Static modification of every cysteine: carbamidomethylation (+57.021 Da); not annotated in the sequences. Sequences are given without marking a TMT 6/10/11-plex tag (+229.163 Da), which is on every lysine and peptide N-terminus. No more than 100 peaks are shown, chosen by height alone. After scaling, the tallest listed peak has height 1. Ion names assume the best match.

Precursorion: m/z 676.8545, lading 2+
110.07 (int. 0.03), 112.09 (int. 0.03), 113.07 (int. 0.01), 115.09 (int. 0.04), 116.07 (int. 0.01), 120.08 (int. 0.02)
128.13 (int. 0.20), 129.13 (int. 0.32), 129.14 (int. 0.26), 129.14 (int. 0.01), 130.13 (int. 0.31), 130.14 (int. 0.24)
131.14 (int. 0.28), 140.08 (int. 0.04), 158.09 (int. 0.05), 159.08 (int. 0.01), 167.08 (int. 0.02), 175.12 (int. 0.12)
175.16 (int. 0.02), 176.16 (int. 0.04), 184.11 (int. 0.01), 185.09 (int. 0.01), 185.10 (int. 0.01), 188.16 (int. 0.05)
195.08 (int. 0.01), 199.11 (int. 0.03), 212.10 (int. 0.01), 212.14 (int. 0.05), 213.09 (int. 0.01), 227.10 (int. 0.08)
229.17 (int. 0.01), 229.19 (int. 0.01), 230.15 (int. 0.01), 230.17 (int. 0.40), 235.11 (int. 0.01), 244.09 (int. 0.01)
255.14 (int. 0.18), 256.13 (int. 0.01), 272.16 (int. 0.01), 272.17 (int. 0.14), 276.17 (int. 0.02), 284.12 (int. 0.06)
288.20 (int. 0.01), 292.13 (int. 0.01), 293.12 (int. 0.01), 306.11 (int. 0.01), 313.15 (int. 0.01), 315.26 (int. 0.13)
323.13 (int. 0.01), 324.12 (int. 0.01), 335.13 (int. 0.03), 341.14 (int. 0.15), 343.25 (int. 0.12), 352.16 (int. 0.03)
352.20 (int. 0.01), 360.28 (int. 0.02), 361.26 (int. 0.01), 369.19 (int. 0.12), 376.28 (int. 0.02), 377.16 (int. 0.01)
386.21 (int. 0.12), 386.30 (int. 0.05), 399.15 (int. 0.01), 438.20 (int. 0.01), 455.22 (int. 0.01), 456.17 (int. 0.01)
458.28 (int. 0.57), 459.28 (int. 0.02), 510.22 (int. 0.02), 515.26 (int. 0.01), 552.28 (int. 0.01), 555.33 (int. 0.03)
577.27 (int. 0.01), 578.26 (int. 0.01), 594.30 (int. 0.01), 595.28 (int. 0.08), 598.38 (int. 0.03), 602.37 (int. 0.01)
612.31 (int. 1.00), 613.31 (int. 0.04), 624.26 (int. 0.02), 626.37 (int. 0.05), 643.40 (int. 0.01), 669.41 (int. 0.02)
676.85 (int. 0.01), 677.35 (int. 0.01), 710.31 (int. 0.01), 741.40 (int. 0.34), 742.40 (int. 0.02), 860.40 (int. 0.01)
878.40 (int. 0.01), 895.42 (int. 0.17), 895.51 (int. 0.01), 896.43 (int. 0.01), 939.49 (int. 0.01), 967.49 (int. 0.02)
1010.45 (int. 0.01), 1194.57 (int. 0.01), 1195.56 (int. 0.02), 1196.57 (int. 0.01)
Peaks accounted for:
- y1 +R, 175.12
- y2 +P, 272.17
- y3 +N, 386.21
- y4 +E, 515.26
- y5 +P, 612.31
- y8 +PAD, 895.42
- y9 +D, 1010.45
- b1 +L, 343.25
- b2 +D, 458.28
- b3 +P, 555.33
- b4 +A, 626.37
- b5 +D, 741.40
- b7 +PE, 967.49
- y1-NH3, 158.09
- y2-NH3, 255.14
- y3-NH3, 369.19
- y5-H2O, 594.30
- y5-NH3, 595.28
- y6-NH3, 710.31
- y8-NH3, 878.40
- a1, 315.26
- a4, 598.38
- a7, 939.49
- precursor(2+), 676.85
- internal-NP-CO, 184.11
- internal-DP-CO, 185.09
- internal-PE-CO, 199.11
- internal-NP, 212.10
- internal-DP, 213.09
- internal-PE, 227.10
- internal-EN, 244.09
- internal-DPA, 284.12
- internal-PEN-H2O, 323.13
- internal-PEN, 341.14
- internal-DPAD, 399.15
- internal-PENP, 438.20
- internal-DPEN, 456.17
- internal-PADPE, 510.22
- internal-PADPEN, 624.26
- immonium R-NH3, 112.09
- whole tag, 230.17
- tag reporter, 128.13
- tag reporter, 129.13
- tag reporter, 129.14
- tag reporter, 129.14
- tag reporter, 130.13
- tag reporter, 130.14
- tag reporter, 131.14
- b2 iso1, 459.28
- y5 iso1, 613.31
- precursor(2+) iso1, 677.35
- b5 iso1, 742.40
- y8 iso1, 896.43
Sequence: LDPADPENPR - high
Mods: only the fixed ones | Molecular formula: C55[13C]4H94N15[15N]O20 | Precursor error: +0.7 ppm | Matched intensity: 88% | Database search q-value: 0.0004 | Precursor neutral mass: 1351.694 Da

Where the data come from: Sample source (organism): Homo sapiens. Recorded for this sample: strain: KKU-100; material: biliary tract cancer cells; extract: whole proteome. enzyme=trypsin. Note that the instrument was Q Exactive.